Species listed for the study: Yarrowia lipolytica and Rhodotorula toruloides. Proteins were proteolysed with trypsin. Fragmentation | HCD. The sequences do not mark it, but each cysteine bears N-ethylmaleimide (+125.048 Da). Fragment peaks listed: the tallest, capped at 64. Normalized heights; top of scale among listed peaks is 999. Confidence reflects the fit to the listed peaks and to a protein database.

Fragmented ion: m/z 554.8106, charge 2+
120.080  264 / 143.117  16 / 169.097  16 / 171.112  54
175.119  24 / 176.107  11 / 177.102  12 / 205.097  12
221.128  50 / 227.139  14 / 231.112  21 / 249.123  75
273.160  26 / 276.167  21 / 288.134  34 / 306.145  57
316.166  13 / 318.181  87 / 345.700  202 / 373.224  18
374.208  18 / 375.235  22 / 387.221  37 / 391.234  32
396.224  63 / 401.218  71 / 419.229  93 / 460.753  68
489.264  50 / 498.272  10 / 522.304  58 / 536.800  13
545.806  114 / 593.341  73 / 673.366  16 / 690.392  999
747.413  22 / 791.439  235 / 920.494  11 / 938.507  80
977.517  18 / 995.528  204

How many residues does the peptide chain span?
Peptide length = 10 residues.

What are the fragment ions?
m/z 175.119: y1
m/z 276.167: y2
m/z 375.235: y3
m/z 522.304: y4
m/z 593.341: y5
m/z 690.392: y6
m/z 345.700: y6^2+
m/z 791.439: y7
m/z 396.224: y7^2+
m/z 938.507: y8
m/z 995.528: y9
m/z 498.272: y9^2+
m/z 171.112: b2
m/z 318.181: b3
m/z 419.229: b4
m/z 673.366: y6-17
m/z 387.221: y7-18^2+
m/z 920.494: y8-18
m/z 460.753: y8-18^2+
m/z 977.517: y9-18
m/z 489.264: y9-18^2+
m/z 401.218: b4-18
m/z 143.117: a2
m/z 391.234: a4
m/z 545.806: p-18^2+
m/z 169.097: internal PA
m/z 177.102: internal GF-28
m/z 205.097: internal GF
m/z 221.128: internal FT-28
m/z 231.112: internal FT-18
m/z 249.123: internal FT
m/z 288.134: internal GFT-18
m/z 306.145: internal GFT
m/z 316.166: internal PAF
m/z 120.080: imm F

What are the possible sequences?
LGFTPAFVTR (confidence 99%)

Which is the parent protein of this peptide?
Ubiquinol-cytochrome-c reductase complex subunit (QCR10)-domain containing protein (AAT19DRAFT_13608, A0A2T0AC13, Rhodotorula toruloides), residues 49 to 58.

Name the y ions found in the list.
y1, y2, y3, y4, y5, y6, y7, y8 and y9.